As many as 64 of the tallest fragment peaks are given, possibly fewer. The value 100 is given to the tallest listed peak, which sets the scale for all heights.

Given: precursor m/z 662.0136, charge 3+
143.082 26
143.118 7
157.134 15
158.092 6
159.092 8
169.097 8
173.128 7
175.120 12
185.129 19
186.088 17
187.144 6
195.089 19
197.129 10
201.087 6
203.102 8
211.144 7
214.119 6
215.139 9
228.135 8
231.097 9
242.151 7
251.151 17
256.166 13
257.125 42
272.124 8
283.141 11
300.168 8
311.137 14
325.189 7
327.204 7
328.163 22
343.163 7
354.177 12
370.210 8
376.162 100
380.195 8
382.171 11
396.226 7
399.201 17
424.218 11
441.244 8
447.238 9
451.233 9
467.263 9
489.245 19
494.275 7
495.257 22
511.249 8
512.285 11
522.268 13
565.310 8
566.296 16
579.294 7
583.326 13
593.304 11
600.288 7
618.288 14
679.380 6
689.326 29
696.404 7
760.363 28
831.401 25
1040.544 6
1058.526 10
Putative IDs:
  AANAALALTEGGLAAAEIHGY, 0.99
Formula: C87H138N24O29 | Calculated mass: 1983.0062 Da | Precursor mass error: +6.5 ppm | Matched intensity: 81% | Bonds covered: 15 of 20 | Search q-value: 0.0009 | Source protein: Putative Outer membrane protein, OmpA/MotB family (NITMOv2_0198, A0A0K2G6R5) | Protein positions: 368-388 | Neutral mass: 1983.019 Da | Specificity: one end was not made by the enzyme
What each peak is: b2+ = 143.082, internal AL-CO = 157.134, internal AN-CO = 158.092, internal AL = 185.129, internal AN = 186.088, internal LT-CO = 187.144, internal HG = 195.089, internal LT-H2O = 197.129, internal AE = 201.087, internal TE-CO = 203.102, internal AAA = 214.119, internal LT = 215.139, internal GGL = 228.135, internal TE = 231.097, internal GLA = 242.151, internal IH = 251.151, internal AAL = 256.166, b3+ = 257.125, internal AAE = 272.124, a4+ = 300.168, b4-NH3+ = 311.137, internal AALA = 327.204, b4+ = 328.163, internal AAAE = 343.163, internal NAAL = 370.210, y3+ = 376.162, internal EIH = 380.195, b5-NH3+ = 382.171, b5+ = 399.201, internal AEIH = 451.233, y4+ = 489.245, b6-H2O+ = 494.275, b6-NH3+ = 495.257, b6+ = 512.285, b7-H2O+ = 565.310, b7-NH3+ = 566.296, b7+ = 583.326, y5-H2O+ = 600.288, y5+ = 618.288, b8-NH3+ = 679.380, y6+ = 689.326, b8+ = 696.404, y7+ = 760.363, y8+ = 831.401, b12+ = 1040.544, y11+ = 1058.526

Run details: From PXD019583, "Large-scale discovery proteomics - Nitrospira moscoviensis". Material from Nitrospira moscoviensis was analysed. Sample details: strain: M-1; genome: NZ_CP011801.1; material: cells; medium: NOB mineral salts medium with nitrite; setting: membrane bioreactor, steady state; extract: membrane protein fraction (DDM solubilised). The sample was digested using trypsin. Acquisition was done on Q Exactive.